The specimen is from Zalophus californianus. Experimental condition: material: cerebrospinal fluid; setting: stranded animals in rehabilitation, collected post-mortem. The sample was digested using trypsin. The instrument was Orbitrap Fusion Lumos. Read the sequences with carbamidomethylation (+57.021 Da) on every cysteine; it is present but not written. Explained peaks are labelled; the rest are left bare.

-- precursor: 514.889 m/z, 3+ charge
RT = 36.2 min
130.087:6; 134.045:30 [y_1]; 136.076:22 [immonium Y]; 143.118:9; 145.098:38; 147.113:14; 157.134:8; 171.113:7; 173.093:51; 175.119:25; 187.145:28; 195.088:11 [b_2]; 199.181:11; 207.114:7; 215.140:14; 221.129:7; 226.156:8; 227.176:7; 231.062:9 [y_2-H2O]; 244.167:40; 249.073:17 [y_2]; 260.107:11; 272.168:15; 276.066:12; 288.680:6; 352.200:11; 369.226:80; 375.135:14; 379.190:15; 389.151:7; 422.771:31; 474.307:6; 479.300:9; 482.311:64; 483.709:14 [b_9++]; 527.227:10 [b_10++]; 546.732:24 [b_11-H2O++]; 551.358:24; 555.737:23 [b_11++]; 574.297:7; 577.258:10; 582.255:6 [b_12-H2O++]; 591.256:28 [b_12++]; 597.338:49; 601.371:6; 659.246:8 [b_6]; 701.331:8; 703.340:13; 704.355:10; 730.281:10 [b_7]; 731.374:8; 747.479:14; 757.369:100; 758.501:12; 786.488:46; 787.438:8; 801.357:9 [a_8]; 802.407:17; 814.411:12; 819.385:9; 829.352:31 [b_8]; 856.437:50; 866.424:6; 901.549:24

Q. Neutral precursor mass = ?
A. 1541.645 Da, from (m/z − 1.00728) × 3.

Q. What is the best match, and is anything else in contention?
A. HGGYEDAVHSGALDD
Probability: 99%
Other possibilities: -
Likely co-fragmented peptide: KGPPVPPLPK, charge 2, m/z 515.33; its peaks: y_1 147.113, y_2 244.167, b_5 479.300, y_5 551.358, y_7 747.479, b_8 786.488